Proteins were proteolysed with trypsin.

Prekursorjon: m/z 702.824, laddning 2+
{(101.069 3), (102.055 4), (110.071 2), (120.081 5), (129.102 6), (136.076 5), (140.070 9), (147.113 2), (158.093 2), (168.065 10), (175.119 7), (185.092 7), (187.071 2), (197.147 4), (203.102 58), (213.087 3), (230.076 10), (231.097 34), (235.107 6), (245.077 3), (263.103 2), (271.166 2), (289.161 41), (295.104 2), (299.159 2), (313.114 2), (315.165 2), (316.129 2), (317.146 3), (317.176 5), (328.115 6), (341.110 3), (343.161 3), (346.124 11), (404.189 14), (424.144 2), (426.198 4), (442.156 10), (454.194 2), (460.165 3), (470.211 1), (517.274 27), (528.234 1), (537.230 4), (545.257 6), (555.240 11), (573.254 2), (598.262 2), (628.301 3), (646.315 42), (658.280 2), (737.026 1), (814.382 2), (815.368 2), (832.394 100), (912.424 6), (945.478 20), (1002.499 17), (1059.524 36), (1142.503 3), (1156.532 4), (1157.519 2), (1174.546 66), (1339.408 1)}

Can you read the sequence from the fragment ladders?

Precursor: m/z 702.824; charge: 2+; neutral mass: 1403.633 Da.

y series (read from the C-terminus; start 19.018, water plus a proton):
y1 175.119: +156.101 = R
y ion 289.161: +114.042 = maybe N, or G + G
y ion 404.189: +115.028 = D
y ion 517.274: +113.085 = L/I
y ion 646.315: +129.041 = E
y ion 832.394: +186.079 = W
y ion 945.478: +113.084 = L/I
y ion 1002.499: +57.021 = G
y ion 1059.524: +57.025 = G
y ion 1174.546: +115.022 = D
Final y -> MH+: 230.09 = maybe E + T, or M + V; order not shown

b series | from N-terminus | start H+ (1.007):
b2 231.097: +230.090 = maybe E + T, or M + V; order not shown
b3 346.124: +115.027 = D
b ion 460.165: +114.041 = maybe N, or G + G
b ion 573.254: +113.089 = L/I

Reading, N- to C-terminus: [gap 230.090]DGGLWELD[gap 114.042]R (unresolved stretches are given as masses). L = Leu or Ile.

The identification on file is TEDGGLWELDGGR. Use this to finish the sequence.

- TE: calculated 230.090, observed 230.090
- GG: calculated 114.043, observed 114.042
Total: 1403.632 Da calculated, 1403.633 Da from the precursor.

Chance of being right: 0.99
Assigned peaks:
832.394 → y7
1174.546 → y11
203.102 → a2
646.315 → y6
289.161 → y3
1059.524 → y10
231.097 → b2
517.274 → y5
945.478 → y8
1002.499 → y9
404.189 → y4
346.124 → b3
555.240 → b6-18
442.156 → b5-18
230.076 → internal-DGG
175.119 → y1
545.257 → a6
328.115 → b3-18
1156.532 → y11-18
102.055 → imm E
245.077 → internal-ED
213.087 → b2-18
343.161 → internal-DGGL
628.301 → y6-18
460.165 → b5
815.368 → y7-17
573.254 → b6
316.129 → internal-WE
1157.519 → y11-17
158.093 → y1-17
814.382 → y7-18